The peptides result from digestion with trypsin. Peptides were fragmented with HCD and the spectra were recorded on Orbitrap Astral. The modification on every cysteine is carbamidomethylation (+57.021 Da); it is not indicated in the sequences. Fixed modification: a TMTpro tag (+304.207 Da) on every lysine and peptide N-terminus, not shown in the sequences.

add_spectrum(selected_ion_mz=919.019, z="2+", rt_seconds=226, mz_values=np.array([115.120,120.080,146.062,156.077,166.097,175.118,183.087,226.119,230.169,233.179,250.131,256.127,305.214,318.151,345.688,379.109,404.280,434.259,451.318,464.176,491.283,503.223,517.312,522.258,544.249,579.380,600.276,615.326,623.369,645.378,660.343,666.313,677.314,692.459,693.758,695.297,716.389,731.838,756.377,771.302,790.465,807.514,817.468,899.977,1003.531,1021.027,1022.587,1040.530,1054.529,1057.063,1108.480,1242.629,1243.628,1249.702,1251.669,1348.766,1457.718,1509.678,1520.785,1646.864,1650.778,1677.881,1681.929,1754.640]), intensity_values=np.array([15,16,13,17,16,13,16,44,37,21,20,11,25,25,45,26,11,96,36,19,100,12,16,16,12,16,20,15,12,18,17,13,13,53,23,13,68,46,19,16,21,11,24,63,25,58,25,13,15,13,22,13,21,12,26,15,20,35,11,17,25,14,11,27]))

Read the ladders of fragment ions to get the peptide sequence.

Precursor neutral mass is 1836.023 Da (m/z 919.019, charge state 2+).

y series, reading in from the C-terminus, initial value water plus a proton (19.018):
y1 451.318: +432.300 = K(+304.21)
y2 579.380: +128.062 = Q
y3 692.459: +113.079 = L/I
y 1022.587: +330.128 = residues not identified by this step
y 1249.702: +227.115 = a gap that may be L/I + N, or Q + V (this step gives no order)
From the last y ion to the whole peptide (MH+): 587.33 = a gap that may be P + W, after taking off the terminal +304.21 (this step gives no order)

The b series goes from the N-terminus, and its starting value is a proton (1.007):
b1 434.259: +433.252 = E with the terminal +304.21
b2 491.283: +57.024 = G
b4 716.389: +225.106 = a gap that may be P + Q (this step gives no order)

Joining the ladders at b 491.283 and y 1249.702: 97.05 = P
Joining the ladders at b 716.389 and y 1249.702: 128.05 = Q
Joining the ladders at b 716.389 and y 1022.587: 99.06 = V

Result: EGPQV(330.128 Da)LQK, incomplete where a mass is shown. Each L may be isoleucine.

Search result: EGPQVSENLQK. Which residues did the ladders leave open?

- SEN: calculated 330.118, observed 330.128
Whole peptide: calculated 1836.024 Da, measured 1836.023.

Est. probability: 0.99
Ions assigned: b2 491.283 | b1 434.259 | b4 716.389 | y3 692.459 | y1 451.318 | y6 1022.587 | cleaved tag 305.214 | y2 579.380 | y8 1249.702